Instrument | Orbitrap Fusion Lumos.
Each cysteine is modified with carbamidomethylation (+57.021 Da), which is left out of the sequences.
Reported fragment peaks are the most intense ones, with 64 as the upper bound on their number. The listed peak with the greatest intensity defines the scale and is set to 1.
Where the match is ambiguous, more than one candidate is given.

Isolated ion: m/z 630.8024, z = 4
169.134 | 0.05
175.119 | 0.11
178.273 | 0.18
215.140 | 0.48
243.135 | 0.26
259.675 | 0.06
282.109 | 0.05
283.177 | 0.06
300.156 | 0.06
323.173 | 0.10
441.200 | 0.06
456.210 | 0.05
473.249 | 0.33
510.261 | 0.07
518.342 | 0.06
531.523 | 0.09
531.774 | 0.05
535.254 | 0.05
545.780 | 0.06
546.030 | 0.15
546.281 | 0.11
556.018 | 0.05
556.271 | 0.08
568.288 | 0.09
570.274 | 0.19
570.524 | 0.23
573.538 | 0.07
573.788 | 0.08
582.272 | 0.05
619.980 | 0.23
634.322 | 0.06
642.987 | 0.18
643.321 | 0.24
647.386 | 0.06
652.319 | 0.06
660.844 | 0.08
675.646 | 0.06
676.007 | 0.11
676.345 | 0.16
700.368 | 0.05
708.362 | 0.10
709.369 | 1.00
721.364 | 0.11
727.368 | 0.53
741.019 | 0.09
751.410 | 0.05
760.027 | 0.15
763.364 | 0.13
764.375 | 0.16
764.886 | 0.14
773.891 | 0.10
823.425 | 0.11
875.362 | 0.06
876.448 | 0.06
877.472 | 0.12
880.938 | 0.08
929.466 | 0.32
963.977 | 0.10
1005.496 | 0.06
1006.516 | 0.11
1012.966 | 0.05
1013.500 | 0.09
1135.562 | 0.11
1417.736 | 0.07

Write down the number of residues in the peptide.
Its length is 22 residues.

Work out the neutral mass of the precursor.
The value is 2519.180 Da, the product of (m/z − 1.00728) and 4.

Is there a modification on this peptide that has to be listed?
Modified: yes (phosphorylation on S6).

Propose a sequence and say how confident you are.
LEGPVS(ph)PDVEPGKEETEESKKR [high]

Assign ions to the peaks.
y(1) = 175.119 | a(2) = 215.140 | b(2) = 243.135 | y(4)++ = 259.675 | internal-PGK = 283.177 | b(3) = 300.156 | internal-PDVE = 441.200 | y(12)+++ = 473.249 | y(4) = 518.342 | y(19)++++ = 556.018 | y(19)++++ isotope = 556.271 | y(9)++ = 568.288 | y(20)++++ = 570.274 | y(20)++++ isotope = 570.524 | y(16)+++ = 619.980 | y(5) = 647.386 | y(11)++ = 660.844 | y(17)+++ = 675.646 | y(12)-H2O++ = 700.368 | y(12)++ = 709.369 | y(19)+++ = 741.019 | y(20)+++ = 760.027 | y(13)-H2O++ = 764.886 | y(13)++ = 773.891 | y(14)++ = 823.425 | b(8) = 875.362 | b(9)-H3PO4 = 876.448 | y(7) = 877.472 | y(15)++ = 880.938 | y(16)++ = 929.466 | y(17)-H3PO4++ = 963.977 | b(10)-H3PO4 = 1005.496 | y(8) = 1006.516 | y(17)++ = 1012.966 | y(9) = 1135.562 | y(12) = 1417.736